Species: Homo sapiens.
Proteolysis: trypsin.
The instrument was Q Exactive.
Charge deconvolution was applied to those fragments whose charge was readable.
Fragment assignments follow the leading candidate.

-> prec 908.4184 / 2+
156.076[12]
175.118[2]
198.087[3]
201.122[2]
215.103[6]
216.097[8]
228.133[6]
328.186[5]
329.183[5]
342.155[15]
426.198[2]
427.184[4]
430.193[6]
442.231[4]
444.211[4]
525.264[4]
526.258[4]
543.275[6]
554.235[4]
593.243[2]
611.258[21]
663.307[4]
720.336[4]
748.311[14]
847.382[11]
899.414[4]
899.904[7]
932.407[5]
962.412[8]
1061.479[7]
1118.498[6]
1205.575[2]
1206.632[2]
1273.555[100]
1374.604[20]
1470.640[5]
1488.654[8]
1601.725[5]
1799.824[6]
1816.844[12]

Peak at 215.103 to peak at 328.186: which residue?
The gap amounts to 113.083; the matching residue is leucine or isoleucine (L/I) at residue mass 113.084.

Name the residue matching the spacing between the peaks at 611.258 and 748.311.
For a gap of 137.053, the match is histidine (H), with residue mass 137.059.

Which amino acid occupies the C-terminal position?
H, that is, histidine.

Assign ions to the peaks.
156.076: y1
198.087: internal NT-H2O
215.103: b2
216.097: internal NT
228.133: internal IN
328.186: b3
329.183: internal INT
342.155: y2
427.184: internal PDVD
442.231: b4
444.211: internal DINT
525.264: b5-H2O
543.275: b5
554.235: y4
593.243: y5-H2O
611.258: y5
663.307: internal PDVDVH
748.311: y6
847.382: y7
899.414: precursor-H2O(2+)
899.904: precursor-NH3(2+)
962.412: y8
1061.479: y9
1205.575: b11
1273.555: y11
1374.604: y12
1470.640: y13-H2O
1488.654: y13
1601.725: y14

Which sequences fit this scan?
VDINTPDVDVHGPDWH [99%]